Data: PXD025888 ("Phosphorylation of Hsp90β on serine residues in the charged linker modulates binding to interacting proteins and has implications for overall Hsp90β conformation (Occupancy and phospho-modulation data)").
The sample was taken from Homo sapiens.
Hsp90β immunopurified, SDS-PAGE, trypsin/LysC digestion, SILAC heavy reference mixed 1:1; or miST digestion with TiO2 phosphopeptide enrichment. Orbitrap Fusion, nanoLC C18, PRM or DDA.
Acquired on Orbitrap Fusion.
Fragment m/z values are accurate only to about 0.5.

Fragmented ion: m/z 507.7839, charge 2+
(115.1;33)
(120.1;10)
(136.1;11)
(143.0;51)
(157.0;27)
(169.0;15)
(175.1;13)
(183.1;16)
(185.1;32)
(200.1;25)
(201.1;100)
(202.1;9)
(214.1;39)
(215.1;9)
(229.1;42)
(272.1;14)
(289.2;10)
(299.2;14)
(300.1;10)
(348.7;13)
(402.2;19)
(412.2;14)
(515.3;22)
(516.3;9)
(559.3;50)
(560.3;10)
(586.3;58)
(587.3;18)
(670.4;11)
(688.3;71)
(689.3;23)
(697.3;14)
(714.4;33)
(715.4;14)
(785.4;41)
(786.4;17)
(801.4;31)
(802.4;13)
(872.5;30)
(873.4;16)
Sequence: AAALEFLNR[Label:13C(6)15N(4)] (confidence 99%)
Theoretical neutral mass: 1013.5533 Da
Error: -0.1 ppm
Intensity explained: 44%
Backbone bonds with an ion: 7 of 8
Protein: Stress-induced-phosphoprotein 1 (STIP1, P31948)
Residues: 79-87
Precursor neutral mass: 1013.553 Da
Stretches of unproven order: none
Explained peaks:
(115.1;33) (a_2)
(120.1;10) (imm F)
(136.1;11) (?)
(143.0;51) (b_2)
(157.0;27) (?)
(169.0;15) (?)
(175.1;13) (?)
(183.1;16) (?)
(185.1;32) (y_1)
(200.1;25) (?)
(201.1;100) (?)
(202.1;9) (?)
(214.1;39) (b_3)
(215.1;9) (?)
(229.1;42) (?)
(272.1;14) (?)
(289.2;10) (?)
(299.2;14) (y_2)
(300.1;10) (?)
(348.7;13) (?)
(402.2;19) (?)
(412.2;14) (y_3)
(515.3;22) (?)
(516.3;9) (?)
(559.3;50) (y_4)
(560.3;10) (y_4 isotope)
(586.3;58) (?)
(587.3;18) (?)
(670.4;11) (y_5-H2O)
(688.3;71) (y_5)
(689.3;23) (y_5 isotope)
(697.3;14) (?)
(714.4;33) (?)
(715.4;14) (?)
(785.4;41) (?)
(786.4;17) (?)
(801.4;31) (y_6)
(802.4;13) (y_6 isotope)
(872.5;30) (y_7)
(873.4;16) (y_7 isotope)